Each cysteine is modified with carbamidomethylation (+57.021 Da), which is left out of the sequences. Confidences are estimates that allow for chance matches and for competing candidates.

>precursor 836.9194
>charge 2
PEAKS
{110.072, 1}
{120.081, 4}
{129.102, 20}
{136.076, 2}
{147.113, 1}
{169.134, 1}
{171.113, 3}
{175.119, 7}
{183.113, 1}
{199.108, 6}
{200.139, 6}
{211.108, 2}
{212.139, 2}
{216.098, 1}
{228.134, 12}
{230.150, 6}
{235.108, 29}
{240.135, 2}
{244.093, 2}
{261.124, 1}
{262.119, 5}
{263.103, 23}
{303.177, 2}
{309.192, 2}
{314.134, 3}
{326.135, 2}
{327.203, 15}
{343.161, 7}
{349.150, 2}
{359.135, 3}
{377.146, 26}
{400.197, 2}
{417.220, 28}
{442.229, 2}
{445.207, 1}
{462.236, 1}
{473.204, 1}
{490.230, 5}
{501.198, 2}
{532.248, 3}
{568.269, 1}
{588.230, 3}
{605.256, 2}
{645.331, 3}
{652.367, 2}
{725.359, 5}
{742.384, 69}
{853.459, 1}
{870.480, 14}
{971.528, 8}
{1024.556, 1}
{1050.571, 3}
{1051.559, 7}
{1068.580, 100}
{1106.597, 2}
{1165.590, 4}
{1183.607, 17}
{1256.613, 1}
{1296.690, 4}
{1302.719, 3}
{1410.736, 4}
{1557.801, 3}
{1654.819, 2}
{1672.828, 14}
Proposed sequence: DFNLDPTKPLDNQR
Certainty: very high
Alternative assignments: none close
Modified residues: none
Formula: C72H113N21O25
Theoretical neutral mass: 1671.8216 Da
Matched intensity: 91%
Bonds covered: 13 of 13
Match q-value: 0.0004
Matched peaks: 175.119: y(1) | 303.177: y(2) | 417.220: y(3) | 532.248: y(4) | 645.331: y(5) | 742.384: y(6) | 870.480: y(7) | 971.528: y(8) | 1068.580: y(9) | 1183.607: y(10) | 1296.690: y(11) | 1410.736: y(12) | 1557.801: y(13) | 263.103: b(2) | 377.146: b(3) | 490.230: b(4) | 605.256: b(5) | 1256.613: b(11) | 400.197: y(3)-NH3 | 725.359: y(6)-NH3 | 853.459: y(7)-NH3 | 1050.571: y(9)-H2O | 1051.559: y(9)-NH3 | 1165.590: y(10)-H2O | 359.135: b(3)-H2O | 473.204: b(4)-NH3 | 588.230: b(5)-NH3 | 235.108: a(2) | 349.150: a(3) | 462.236: a(4) | 1672.828: prec | 171.113: internal PT-CO | 199.108: internal PT | 200.139: internal NL-CO | 212.139: internal TK-H2O | 228.134: internal NL | 230.150: internal TK | 262.119: internal FN | 309.192: internal PTK-H2O | 314.134: internal DPT | 327.203: internal PTK | 343.161: internal NLD | 442.229: internal DPTK | 568.269: internal PLDNQ | 652.367: internal PTKPLD | 120.081: F immonium

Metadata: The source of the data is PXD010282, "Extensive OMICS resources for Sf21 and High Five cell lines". Organisms in this study: Spodoptera frugiperda and Trichoplusia ni. Experimental condition: strain: Sf21; material: cells; extract: tryptic peptides, high pH reversed-phase prefractionated; method: MaxQuant Andromeda peak list, HCD FTMS. Protease: trypsin. Where isotope peaks gave a fragment's charge, it was converted to its singly charged m/z.